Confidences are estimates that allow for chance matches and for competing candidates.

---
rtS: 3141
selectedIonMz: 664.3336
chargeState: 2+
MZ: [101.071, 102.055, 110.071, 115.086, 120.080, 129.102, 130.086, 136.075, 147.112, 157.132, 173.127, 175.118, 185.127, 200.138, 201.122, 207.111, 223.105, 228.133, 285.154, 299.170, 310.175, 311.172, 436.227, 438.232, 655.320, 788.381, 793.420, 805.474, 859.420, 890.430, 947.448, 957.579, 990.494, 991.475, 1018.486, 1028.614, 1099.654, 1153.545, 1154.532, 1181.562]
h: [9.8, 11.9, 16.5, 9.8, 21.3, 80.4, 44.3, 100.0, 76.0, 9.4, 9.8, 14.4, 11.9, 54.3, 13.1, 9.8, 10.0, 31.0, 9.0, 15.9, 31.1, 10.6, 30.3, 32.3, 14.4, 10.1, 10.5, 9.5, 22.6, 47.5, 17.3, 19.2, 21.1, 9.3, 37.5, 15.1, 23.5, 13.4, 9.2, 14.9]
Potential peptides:
* IRN(deam)VFGSN(deam)GAYK 50%
* other 50%
Ion assignments:
  120.080 imm F
  129.102 y1-18
  130.086 y1-17
  136.075 imm Y
  147.112 y1
  310.175 y2
  438.232 y4
  655.320 p-18^2
  890.430 b8
  947.448 b9
  990.494 a10
  1018.486 b10
  1181.562 b11

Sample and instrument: Cleaved with trypsin. The spectra come from Q Exactive Plus, and fragmentation was by HCD.